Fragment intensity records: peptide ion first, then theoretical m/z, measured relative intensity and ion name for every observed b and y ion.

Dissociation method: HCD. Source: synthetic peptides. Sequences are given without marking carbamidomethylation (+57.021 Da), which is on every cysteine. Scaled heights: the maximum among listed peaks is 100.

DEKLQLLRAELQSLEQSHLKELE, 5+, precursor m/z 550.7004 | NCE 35
148.0604	100	y1
245.0768	16	b2
261.1445	22	y2
307.6609	4	b5 2+
373.1718	5	b3
384.7162	3	y6 2+
399.5593	4	b10 3+
428.2322	3	y7 2+
486.2558	15	b4
492.2614	10	y8 2+
498.7955	3	b8 2+
518.2820	12	y4
518.6105	4	y13 3+
556.7828	25	y9 2+
598.8353	59	b10 2+
613.3248	17	y10 2+
631.3661	14	y5
632.3459	8	b16 3+
655.3774	32	b11 2+
656.8408	32	y11 2+
675.0321	9	y17 3+
719.4066	8	b12 2+
768.4250	10	y6
855.4570	8	y7

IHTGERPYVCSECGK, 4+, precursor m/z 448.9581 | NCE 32
147.1128	57	y1
204.1343	39	y2
251.1503	100	b2
347.6852	8	b6 2+
352.1979	11	b3
364.1649	89	y3
370.6387	7	y6 2+
396.2116	17	b7 2+
477.7432	90	b8 2+
493.2075	29	y4
527.2775	39	b9 2+
580.2396	70	y5
740.2702	22	y6
954.4792	15	b8

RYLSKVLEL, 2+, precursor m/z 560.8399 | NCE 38
132.1019	14	y1
261.1445	9	y2
320.1717	4	b2
324.6950	3	b5 2+
374.2286	30	y3
374.2292	30	b6 2+
430.7713	14	b7 2+
433.2558	25	b3
495.2926	5	b8 2+
520.2878	40	b4
648.3828	100	b5
747.4512	49	b6
860.5353	14	b7
989.5778	4	b8

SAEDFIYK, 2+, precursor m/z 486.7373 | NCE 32
147.1128	22	y1
159.0764	78	b2
285.6679	1	y4 2+
288.1190	4	b3
310.1761	100	y2
403.1460	4	b4
407.7027	1	y6 2+
423.2602	20	y3
443.2213	1	y7 2+
550.2144	2	b5
570.3286	24	y4
663.2985	1	b6
685.3555	33	y5
814.3981	63	y6
885.4352	11	y7

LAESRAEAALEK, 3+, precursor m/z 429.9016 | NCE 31
147.1128	24	y1
185.1284	14	b2
276.1554	14	y2
389.2395	5	y3
414.7141	1	b8 2+
450.2327	1	b9 2+
460.2766	2	y4
487.7669	26	y9 2+
531.3137	3	y5
552.2882	55	y10 2+
587.8068	100	y11 2+
660.3563	1	y6
731.3934	2	y7
757.3839	1	b7
828.4210	17	b8
899.4581	19	b9
974.5266	1	y9